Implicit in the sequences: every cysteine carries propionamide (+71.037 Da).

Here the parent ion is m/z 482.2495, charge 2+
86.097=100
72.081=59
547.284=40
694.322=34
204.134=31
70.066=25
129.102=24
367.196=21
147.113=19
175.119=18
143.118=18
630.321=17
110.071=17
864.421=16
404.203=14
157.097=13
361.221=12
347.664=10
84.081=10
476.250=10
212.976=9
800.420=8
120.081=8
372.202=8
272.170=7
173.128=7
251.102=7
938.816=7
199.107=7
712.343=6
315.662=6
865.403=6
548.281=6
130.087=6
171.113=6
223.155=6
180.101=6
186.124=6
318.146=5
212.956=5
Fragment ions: {"y(1) +R": 175.12, "y(3) +SV": 361.22, "y(4) +D": 476.25, "y(5) +A": 547.28, "y(6) +M[+15.9949]": 694.32, "y(6)^2": 347.66, "y(7)^2 +I": 404.20, "y(8) +G": 864.42, "b(2) +VG": 157.10, "y(6)-64": 630.32, "y(6)-64^2": 315.66, "a(2)": 129.10, "int GI-28": 143.12, "int GI": 171.11, "int GIM[+15.9949]": 318.15, "imm. V": 72.08, "imm. L/I": 86.10}
Rank 1: VGIM[+15.9949]ADSVR
How sure: confident
Molecular formula: C39H70N12O14S; Mass error: -1.1 ppm; Intensity explained: 63%; Bond coverage: 7 of 8; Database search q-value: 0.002; Neutral mass: 962.484 Da; Peptide ends: one end was not made by the enzyme; Order not fixed by the main ion series: S7-V8

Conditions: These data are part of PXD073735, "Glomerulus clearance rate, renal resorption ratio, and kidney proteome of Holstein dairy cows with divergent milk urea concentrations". The sample was prepared from Bos taurus. Sample details: strain: German Holstein; material: kidney cortex and medulla; medium: total mixed ration, 15% crude protein. enzyme=trypsin. MS used: Q Exactive HF.